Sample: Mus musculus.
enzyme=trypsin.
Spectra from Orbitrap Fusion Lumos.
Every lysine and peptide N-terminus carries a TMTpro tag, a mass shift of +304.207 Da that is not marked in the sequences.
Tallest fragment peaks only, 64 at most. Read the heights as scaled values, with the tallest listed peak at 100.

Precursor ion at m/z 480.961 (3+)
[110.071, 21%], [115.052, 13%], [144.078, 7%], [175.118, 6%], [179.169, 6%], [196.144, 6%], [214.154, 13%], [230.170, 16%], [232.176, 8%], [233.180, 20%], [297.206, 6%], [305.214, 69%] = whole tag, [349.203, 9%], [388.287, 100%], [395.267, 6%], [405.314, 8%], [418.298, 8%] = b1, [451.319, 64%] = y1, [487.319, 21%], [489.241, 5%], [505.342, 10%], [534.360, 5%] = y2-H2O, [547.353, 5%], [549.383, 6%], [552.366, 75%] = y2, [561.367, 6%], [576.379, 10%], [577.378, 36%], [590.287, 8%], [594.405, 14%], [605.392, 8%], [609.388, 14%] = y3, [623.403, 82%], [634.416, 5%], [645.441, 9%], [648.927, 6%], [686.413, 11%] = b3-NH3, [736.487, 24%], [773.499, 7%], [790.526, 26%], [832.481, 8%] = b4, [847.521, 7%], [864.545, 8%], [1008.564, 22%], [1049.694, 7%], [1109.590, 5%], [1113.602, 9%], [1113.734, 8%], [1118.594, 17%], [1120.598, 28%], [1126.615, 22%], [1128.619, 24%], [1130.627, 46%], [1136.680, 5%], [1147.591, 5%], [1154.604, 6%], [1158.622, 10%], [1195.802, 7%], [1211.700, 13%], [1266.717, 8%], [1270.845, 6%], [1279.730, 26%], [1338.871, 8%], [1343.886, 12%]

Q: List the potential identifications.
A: LREEGTK
Conf.: 90%

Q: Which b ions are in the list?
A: b1 and b4.